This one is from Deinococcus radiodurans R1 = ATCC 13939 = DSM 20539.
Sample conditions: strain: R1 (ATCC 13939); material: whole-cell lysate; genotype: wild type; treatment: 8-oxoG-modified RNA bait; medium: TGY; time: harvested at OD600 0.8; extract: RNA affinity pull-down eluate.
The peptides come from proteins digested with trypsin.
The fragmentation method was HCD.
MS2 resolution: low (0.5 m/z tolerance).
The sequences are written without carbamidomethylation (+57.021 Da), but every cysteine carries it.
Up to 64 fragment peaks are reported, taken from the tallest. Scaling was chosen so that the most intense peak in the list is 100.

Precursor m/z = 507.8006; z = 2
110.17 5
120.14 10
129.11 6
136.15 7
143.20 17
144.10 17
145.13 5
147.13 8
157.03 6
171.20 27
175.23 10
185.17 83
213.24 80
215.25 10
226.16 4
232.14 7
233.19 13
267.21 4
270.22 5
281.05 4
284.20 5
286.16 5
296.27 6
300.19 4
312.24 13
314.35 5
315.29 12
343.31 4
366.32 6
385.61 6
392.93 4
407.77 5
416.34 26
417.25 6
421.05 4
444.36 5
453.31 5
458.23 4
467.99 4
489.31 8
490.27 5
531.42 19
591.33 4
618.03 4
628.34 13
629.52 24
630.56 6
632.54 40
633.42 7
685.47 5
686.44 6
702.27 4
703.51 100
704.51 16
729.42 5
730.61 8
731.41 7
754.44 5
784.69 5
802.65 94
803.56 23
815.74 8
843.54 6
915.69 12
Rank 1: VLVATDIAGR [0.99]
Modifications: none
Formula: C44H79N13O14
Monoisotopic mass: 1013.5869 Da
Mass error: -0.3 ppm
Taxon: Deinococcus radiodurans
Precursor neutral mass: 1013.587 Da
Fragment ions: [(175.23, "y1"), (185.17, "a2"), (213.24, "b2"), (215.25, "y2-NH3"), (232.14, "y2"), (312.24, "b3"), (416.34, "y4"), (417.25, "y4 isotope"), (531.42, "y5"), (632.54, "y6"), (633.42, "y6 isotope"), (685.47, "y7-H2O"), (686.44, "y7-NH3"), (703.51, "y7"), (704.51, "y7 isotope"), (802.65, "y8"), (803.56, "y8 isotope"), (915.69, "y9")]